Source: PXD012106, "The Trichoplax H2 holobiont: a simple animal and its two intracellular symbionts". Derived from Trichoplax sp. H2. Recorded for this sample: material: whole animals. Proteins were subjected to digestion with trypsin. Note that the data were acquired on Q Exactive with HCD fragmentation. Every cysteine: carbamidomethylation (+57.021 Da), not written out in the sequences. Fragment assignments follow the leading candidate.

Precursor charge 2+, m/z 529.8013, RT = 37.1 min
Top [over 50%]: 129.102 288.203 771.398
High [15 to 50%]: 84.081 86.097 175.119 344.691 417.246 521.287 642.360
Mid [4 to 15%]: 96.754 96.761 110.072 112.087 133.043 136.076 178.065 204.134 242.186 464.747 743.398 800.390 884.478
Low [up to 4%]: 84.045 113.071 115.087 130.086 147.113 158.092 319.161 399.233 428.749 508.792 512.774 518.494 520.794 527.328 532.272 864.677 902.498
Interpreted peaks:
| m/z | ion |
|---|---|
| 84.045 | imm E-H2O |
| 84.081 | imm K-NH3 |
| 86.097 | imm L/I |
| 112.087 | imm R-NH3 |
| 158.092 | y1-NH3 |
| 175.119 | y1 |
| 242.186 | b2 |
| 288.203 | y2 |
| 344.691 | y5^2 |
| 399.233 | y3-H2O |
| 417.246 | y3 |
| 464.747 | y7-NH3^2 |
| 520.794 | p-H2O^2 |
| 521.287 | p-NH3^2 |
| 527.328 | b4 |
| 532.272 | y4 |
| 642.360 | b5 |
| 743.398 | a6 |
| 771.398 | b6 |
| 800.390 | y6-NH3 |
| 884.478 | b7 |
Interpretation: LKERDEIR (confidence 99%)
Theoretical neutral mass: 1057.5880 Da
Bond coverage: 6 of 7
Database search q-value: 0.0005
Protein match: Large ribosomal subunit protein uL30 (TRIADDRAFT_36785, B3SD15)
Protein positions: 60-67
Precursor neutral mass: 1057.588 Da
Order not fixed by the main ion series: L1-K2